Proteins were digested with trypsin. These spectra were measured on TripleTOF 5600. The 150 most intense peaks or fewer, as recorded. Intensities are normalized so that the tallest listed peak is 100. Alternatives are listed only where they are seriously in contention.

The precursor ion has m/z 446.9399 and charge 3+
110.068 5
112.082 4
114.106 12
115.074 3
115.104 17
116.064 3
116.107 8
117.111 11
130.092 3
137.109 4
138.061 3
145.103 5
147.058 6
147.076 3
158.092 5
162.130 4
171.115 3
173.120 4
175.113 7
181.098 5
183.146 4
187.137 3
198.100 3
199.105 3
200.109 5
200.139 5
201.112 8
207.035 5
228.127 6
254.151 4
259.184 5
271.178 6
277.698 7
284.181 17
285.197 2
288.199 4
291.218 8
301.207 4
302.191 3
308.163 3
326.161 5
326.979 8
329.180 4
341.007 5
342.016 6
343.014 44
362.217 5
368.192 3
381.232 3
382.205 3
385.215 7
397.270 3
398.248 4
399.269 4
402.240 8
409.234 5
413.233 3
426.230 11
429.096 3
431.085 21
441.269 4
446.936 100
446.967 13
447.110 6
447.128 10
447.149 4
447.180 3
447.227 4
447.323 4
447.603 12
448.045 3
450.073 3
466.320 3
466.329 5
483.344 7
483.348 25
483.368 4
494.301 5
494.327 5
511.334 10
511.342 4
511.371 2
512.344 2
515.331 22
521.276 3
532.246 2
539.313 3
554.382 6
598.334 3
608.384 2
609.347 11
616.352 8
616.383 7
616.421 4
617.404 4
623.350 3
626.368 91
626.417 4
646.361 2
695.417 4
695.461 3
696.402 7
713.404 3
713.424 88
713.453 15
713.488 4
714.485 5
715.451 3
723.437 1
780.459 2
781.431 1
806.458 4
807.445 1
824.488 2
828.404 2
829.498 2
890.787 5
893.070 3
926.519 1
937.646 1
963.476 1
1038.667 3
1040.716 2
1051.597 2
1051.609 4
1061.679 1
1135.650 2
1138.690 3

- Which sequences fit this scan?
  1. [iTRAQ4plex]-RPIDPTLNIR (secure, 99%)

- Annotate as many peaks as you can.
  prec+++: 446.936
b4: 626.368
y6: 713.424
a3: 483.348
y4: 515.331
reporter: 115.104
reporter: 114.106
reporter: 117.111
internal PTLN: 426.230
b4-NH3: 609.347
y3: 402.240
reporter: 116.107
y5: 616.383
y6-NH3: 696.402
y3-NH3: 385.215
y2-NH3: 271.178
b3-NH3: 494.327
y1-NH3: 158.092
b5++: 362.217
internal TLN: 329.180
b3: 511.342
b1: 301.207
y6-H2O: 695.417
y2: 288.199
b6-H2O: 806.458
prec-NH3+++: 441.269
b8: 1051.609
internal PT: 199.105
b2-NH3: 381.232
internal PTLNI: 539.313
b6: 824.488
b3 13C: 512.344
b6-NH3: 807.445

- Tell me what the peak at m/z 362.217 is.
  The peak at m/z 362.217 is the ion b5++, which here means the first 5 residues (RPIDP), charge 2+.

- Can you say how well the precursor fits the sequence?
  A theoretical m/z of 446.9373 puts the error at +5.8 ppm.